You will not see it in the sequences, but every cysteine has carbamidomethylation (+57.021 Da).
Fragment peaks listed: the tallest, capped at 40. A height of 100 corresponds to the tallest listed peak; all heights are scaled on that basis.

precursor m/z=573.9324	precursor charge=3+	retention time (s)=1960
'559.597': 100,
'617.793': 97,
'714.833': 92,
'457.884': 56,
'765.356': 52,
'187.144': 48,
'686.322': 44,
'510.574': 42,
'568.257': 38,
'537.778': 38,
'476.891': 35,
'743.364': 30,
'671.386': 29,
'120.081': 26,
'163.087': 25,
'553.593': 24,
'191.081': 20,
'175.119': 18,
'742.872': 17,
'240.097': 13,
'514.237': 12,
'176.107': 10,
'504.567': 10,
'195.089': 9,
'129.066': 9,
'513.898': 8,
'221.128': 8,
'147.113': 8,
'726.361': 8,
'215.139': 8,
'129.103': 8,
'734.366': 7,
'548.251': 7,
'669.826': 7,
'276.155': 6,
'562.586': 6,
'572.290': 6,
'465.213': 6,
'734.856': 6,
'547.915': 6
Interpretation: (carb)-FTGHCSCRPGVSGVR
Confidence in the match: 99%
Alternatives: -
Modified residues: carbamylation on the N-terminus
Chemical formula: C69H110N26O22S2
Calculated mass: 1718.7729 Da
Share of listed intensity explained: 62%
Cleavages seen: 7 of 14
From protein: Laminin subunit beta-2 (LAMB2, P55268)
What each peak is:
175.119  y1
671.386  y7
537.778  y10²⁺
617.793  y11²⁺
686.322  y12²⁺
457.884  y12³⁺
714.833  y13²⁺
476.891  y13³⁺
765.356  y14²⁺
510.574  y14³⁺
191.081  b1
163.087  a1
568.257  p-NH3³⁺
195.089  internal GH
120.081  immonium F

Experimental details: The sample material stems from Homo sapiens. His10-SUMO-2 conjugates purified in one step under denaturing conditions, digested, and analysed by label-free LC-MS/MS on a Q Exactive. Protein digestion was performed with trypsin. Fragmentation | HCD.